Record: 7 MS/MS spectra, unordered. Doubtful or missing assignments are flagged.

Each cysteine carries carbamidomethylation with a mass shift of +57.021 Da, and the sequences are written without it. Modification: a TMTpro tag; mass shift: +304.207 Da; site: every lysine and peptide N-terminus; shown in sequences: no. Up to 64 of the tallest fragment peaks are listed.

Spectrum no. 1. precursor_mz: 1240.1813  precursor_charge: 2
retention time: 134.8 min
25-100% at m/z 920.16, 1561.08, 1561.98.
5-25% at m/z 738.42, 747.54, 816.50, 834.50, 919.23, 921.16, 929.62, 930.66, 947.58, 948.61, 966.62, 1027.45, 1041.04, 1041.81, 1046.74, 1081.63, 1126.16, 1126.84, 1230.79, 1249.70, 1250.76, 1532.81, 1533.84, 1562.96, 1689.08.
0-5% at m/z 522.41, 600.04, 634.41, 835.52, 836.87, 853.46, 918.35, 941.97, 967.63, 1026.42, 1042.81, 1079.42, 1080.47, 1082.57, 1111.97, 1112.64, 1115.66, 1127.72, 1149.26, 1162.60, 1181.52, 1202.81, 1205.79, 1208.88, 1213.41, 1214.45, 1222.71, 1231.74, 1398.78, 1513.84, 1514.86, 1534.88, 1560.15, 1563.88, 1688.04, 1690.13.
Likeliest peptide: TVELSIPADPAN[Deamidated]LDSEAK, 0.98
Precursor error: +5.2 ppm | Backbone bonds with an ion: 10 of 17 | Species: Homo sapiens
Assigned peaks: {"y2": 522.41, "y4": 738.42, "y5": 853.46, "y6": 966.62, "y7": 1081.63, "y9": 1249.70, "y12": 1532.81, "b4": 747.54, "b5": 834.50, "b6": 947.58, "b8": 1115.66, "b9": 1230.79, "b11": 1398.78, "b12": 1513.84, "y12-H2O": 1514.86, "b5-H2O": 816.50, "b6-H2O": 929.62, "a9": 1202.81, "b6-H2O 13C": 930.66, "y6 13C": 967.63, "y7 13C": 1082.57, "y9 13C": 1250.76, "y12 13C": 1533.84}

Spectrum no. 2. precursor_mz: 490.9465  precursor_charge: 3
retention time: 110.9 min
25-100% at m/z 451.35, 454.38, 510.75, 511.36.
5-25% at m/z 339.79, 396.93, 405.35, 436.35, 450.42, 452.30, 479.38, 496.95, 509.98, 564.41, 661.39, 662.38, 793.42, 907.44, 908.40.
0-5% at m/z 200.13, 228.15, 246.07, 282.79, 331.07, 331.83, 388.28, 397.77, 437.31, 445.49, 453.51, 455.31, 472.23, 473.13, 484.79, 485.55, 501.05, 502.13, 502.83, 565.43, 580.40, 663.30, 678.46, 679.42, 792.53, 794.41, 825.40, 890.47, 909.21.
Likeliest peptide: MPEMNIK, 0.85; alternatively something else, 0.15
Precursor error: -3.7 ppm | Backbone bonds with an ion: 5 of 6
Assigned peaks: {"y1": 451.35, "y2": 564.41, "y2 2+": 282.79, "y3": 678.46, "y3 2+": 339.79, "y4 2+": 405.35, "b1": 436.35, "b3": 662.38, "b4": 793.42, "b5": 907.44, "b5 2+": 454.38, "b6 2+": 510.75, "y3-NH3": 661.39, "b4-H2O 2+": 388.28, "y4-NH3 2+ or b4 2+": 396.93, "b1 13C": 437.31, "y1 13C": 452.30, "y2 13C": 565.43, "b3 13C": 663.30, "y3 13C": 679.42, "b4 13C": 794.41, "b5 13C": 908.40}

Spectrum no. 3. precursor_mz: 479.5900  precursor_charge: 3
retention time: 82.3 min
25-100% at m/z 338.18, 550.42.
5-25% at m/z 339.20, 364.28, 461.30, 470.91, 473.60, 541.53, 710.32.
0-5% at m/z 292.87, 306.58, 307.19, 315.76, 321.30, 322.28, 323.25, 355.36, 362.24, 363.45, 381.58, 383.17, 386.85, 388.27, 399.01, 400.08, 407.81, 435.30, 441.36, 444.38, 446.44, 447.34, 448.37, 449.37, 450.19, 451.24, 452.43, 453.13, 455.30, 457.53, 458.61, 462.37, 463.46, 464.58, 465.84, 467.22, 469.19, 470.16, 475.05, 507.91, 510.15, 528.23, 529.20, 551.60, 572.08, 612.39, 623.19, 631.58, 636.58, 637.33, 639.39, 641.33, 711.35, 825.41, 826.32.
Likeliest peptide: GIHN[Deamidated]SIGDYR, 0.99
Precursor error: +7.0 ppm | Backbone bonds with an ion: 6 of 9 | Species: Homo sapiens
Assigned peaks: {"y2": 338.18, "y3": 453.13, "y4": 510.15, "y7": 825.41, "b3": 612.39, "b4 2+": 364.28, "b5 2+": 407.81, "b8 2+": 550.42, "b8-H2O 2+": 541.53, "a2": 447.34, "parent-H2O 3+": 473.60, "y7 13C": 826.32}

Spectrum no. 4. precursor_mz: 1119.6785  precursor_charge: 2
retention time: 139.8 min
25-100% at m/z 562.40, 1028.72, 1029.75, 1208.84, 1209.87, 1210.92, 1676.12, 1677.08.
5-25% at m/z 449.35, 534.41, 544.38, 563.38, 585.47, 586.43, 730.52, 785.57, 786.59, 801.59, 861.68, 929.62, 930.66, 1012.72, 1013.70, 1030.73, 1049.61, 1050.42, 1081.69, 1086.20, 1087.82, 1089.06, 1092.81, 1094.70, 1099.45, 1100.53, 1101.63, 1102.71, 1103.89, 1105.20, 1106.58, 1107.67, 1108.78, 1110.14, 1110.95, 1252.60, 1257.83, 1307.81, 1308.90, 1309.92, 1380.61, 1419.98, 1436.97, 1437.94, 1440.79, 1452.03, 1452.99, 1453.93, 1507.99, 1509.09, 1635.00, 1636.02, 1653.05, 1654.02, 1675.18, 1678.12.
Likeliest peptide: GSIPAAQVPVQ[Deamidated]VSIPSLIR via the M+1 peak, 0.50; alternatively GSIPAAQ[Deamidated]VPVQVSIPSLIR via the M+1 peak, 0.40
Species: Homo sapiens
Assigned peaks under the best match: {"y5": 585.47, "y7": 785.57, "y9": 1013.70, "y11": 1209.87, "y12": 1308.90, "y13": 1436.97, "y14": 1507.99, "y16": 1676.12, "b2": 449.35, "b3": 562.40, "b5": 730.52, "b6": 801.59, "b7": 929.62, "b8": 1028.72, "b12": 1452.99, "b14": 1653.05, "y10-H2O": 1094.70, "b3-H2O": 544.38, "b9-H2O": 1107.67, "b9-NH3": 1108.78, "b14-H2O": 1635.00, "a3": 534.41, "parent-H2O 2+": 1110.14, "y11 13C": 1210.92, "y12 13C": 1309.92, "y13 13C": 1437.94, "b12 13C": 1453.93, "y14 13C": 1509.09, "b14 13C": 1654.02, "y16 13C": 1677.08}

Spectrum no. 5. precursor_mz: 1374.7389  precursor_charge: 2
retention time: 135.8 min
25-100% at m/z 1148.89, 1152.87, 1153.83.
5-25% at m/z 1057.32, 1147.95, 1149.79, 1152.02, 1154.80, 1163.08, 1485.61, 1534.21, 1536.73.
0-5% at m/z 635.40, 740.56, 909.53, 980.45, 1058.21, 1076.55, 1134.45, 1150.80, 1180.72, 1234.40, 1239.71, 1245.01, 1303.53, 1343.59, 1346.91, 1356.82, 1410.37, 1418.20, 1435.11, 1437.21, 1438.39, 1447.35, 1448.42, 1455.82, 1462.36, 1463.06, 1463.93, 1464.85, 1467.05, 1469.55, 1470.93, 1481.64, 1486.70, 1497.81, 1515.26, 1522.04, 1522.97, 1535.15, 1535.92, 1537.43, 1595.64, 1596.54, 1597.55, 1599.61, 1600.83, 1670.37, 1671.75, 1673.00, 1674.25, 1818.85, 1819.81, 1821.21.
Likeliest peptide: IQVQSSEASFTLTAAAEEEK via the M+1 peak, 0.40; alternatively something else, 0.60
Assigned peaks: {"y5": 909.53, "y8": 1152.87, "b8": 1147.95, "b15-H2O": 1821.21, "y8 13C": 1153.83}

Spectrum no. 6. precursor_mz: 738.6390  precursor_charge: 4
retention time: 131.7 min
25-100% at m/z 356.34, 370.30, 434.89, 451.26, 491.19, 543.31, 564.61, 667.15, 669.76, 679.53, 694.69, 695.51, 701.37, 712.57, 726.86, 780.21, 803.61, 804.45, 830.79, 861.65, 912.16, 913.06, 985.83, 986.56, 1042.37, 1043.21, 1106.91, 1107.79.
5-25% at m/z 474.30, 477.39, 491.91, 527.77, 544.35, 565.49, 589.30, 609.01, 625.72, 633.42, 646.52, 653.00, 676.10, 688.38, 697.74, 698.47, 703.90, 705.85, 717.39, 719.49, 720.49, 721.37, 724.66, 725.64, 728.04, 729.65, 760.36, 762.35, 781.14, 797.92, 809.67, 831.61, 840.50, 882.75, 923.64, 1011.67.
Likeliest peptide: THPVEIFYTPEPERDYLEAAIR via the M+1 peak, 0.50; alternatively THPVEIFYTPEPER[Deamidated]DYLEAAIR, 0.20; alternatively THPVEIFYTPEPERDYLEAAIR[Deamidated], 0.10; alternatively something else, 0.20
Species: Homo sapiens
Assigned peaks under the best match: {"y11 2+": 667.15, "y13 2+": 780.21, "y14 2+": 830.79, "y15 2+": 912.16, "y16 2+": 985.83, "y17 2+": 1042.37, "y18 2+": 1106.91, "y20 3+": 803.61, "b2": 543.31, "b4 2+": 370.30, "b5 2+": 434.89, "b6 2+": 491.19, "b8 2+": 646.52, "b4-H2O": 721.37, "b2 13C": 544.35}

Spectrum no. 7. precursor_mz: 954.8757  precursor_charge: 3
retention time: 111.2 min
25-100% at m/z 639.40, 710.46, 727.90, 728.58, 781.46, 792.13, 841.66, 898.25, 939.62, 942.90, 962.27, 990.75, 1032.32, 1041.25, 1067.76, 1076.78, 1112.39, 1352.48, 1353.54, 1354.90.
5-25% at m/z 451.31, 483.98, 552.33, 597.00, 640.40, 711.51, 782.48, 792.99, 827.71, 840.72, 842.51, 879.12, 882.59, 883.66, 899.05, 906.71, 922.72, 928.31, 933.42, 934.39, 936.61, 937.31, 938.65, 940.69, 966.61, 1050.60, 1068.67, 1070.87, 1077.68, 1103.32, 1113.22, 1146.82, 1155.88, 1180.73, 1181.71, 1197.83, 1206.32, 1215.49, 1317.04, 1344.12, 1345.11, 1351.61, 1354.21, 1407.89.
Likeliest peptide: QTKPEFDQVLQGTAASTK via the M+1 peak, 0.85; alternatively something else, 0.15
Backbone bonds with an ion: 14 of 17 | Species: Homo sapiens
Assigned peaks: {"y1": 451.31, "y2": 552.33, "y3": 639.40, "y4": 710.46, "y5": 781.46, "y6": 882.59, "y7": 939.62, "y9": 1180.73, "y11": 1407.89, "y17 2+": 1215.49, "b3": 966.61, "b3 2+": 483.98, "b5 2+": 597.00, "b7 2+": 727.90, "b8 2+": 792.13, "b9 2+": 841.66, "b10 2+": 898.25, "b11 2+": 962.27, "b12 2+": 990.75, "b13 2+": 1041.25, "b14 2+": 1076.78, "b15 2+": 1112.39, "y8-NH3": 1050.60, "b13-H2O 2+": 1032.32, "b15-H2O 2+": 1103.32, "b16-H2O 2+": 1146.82, "a3": 938.65, "y8 or b14-H2O 2+": 1067.76, "b16 2+ or y16-H2O 2+": 1155.88, "b17 2+ or y17-H2O 2+": 1206.32, "y4 13C": 711.51, "y5 13C": 782.48, "y6 13C": 883.66, "y7 13C": 940.69, "y9 13C": 1181.71}

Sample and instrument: Sample species: Homo sapiens. Experimental condition: strain: HEK293A; material: cells; extract: streptavidin pulldown of biotinylated proteins; multiplexed conditions: Galphaq(Q209L)-TurboID, Galphaq(wild type)-TurboID, TurboID-CaaX control. Digestion protease: trypsin. Fragmentation: CID; instrument: Orbitrap Fusion. Low-resolution MS/MS; allow 0.5 m/z on fragment masses.